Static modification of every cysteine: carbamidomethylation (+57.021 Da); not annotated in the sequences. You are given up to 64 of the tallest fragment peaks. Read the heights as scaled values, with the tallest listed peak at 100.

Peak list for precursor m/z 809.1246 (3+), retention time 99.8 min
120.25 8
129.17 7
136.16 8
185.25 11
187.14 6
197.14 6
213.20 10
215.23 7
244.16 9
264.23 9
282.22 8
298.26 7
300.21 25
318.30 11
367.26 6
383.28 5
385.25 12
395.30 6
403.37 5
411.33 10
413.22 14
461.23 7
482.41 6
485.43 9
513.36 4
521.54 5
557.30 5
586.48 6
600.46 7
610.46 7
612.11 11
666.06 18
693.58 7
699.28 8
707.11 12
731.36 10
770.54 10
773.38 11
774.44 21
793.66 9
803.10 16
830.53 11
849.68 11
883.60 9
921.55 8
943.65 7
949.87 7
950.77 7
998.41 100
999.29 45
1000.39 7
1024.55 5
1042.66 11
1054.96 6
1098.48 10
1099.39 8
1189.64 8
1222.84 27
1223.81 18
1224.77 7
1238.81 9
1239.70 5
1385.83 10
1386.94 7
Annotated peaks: y2 at 244.16; y4 at 485.43; y5 at 600.46; y7 at 770.54; y8 at 883.60; y11 at 1222.84; y11(2+) at 612.11; y12 at 1385.83; y12(2+) at 693.58; y15(2+) at 849.68; y17(2+) at 949.87; y18(2+) at 998.41; y18(3+) at 666.06; y19(2+) at 1054.96; y20(2+) at 1098.48; b3 at 318.30; y1-H2O at 129.17; b2-H2O at 213.20; b3-H2O at 300.21; b4-H2O at 413.22; a4 at 403.37; Imm-Y at 136.16; y11 13C at 1223.81; y12 13C at 1386.94
Peptide: ETSLPSIIAQYPEIIGIDLKPK
Match confidence: high
PTMs: none
Chemical formula: C112H185N25O34
Monoisotopic mass: 2424.3516 Da
Precursor mass error: +0.2 ppm
Explained intensity: 49%
Bond coverage: 12 of 21
Observed mass: 2424.352 Da

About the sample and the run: The analysed material came from Arabidopsis thaliana. The sample: material: seedlings; time: 10 days old. Proteins were digested with trypsin. MS instrument: Orbitrap Fusion. Expect fragment mass errors of up to 0.5 m/z.